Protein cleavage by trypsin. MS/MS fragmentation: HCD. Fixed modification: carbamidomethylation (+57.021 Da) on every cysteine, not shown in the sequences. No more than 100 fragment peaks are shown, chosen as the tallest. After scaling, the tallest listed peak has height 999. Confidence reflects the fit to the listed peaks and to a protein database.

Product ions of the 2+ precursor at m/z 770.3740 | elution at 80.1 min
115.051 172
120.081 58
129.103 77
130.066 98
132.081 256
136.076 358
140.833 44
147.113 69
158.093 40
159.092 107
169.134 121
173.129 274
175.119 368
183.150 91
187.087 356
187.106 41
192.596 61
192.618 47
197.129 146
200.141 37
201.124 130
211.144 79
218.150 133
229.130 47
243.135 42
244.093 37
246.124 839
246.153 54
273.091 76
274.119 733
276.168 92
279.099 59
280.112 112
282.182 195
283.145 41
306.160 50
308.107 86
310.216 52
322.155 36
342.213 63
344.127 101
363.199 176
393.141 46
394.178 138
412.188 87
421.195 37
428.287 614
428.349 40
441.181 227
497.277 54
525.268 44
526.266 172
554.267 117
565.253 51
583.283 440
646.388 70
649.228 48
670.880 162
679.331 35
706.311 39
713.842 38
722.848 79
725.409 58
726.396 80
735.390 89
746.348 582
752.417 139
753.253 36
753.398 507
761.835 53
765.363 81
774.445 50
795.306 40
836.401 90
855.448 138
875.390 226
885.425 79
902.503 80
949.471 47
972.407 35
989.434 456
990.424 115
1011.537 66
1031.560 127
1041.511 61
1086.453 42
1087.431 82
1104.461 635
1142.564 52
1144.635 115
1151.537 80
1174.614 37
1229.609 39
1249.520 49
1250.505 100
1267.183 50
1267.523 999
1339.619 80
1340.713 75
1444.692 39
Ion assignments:
129.103  y1-H2O
147.113  y1
173.129  a2
201.124  b2
565.253  y5
765.363  y7
836.401  y8
949.471  y9
1151.537  y11
1339.619  y13
Match: SLSTSDLASLDDTSK, 50%
Observed mass: 1538.733 Da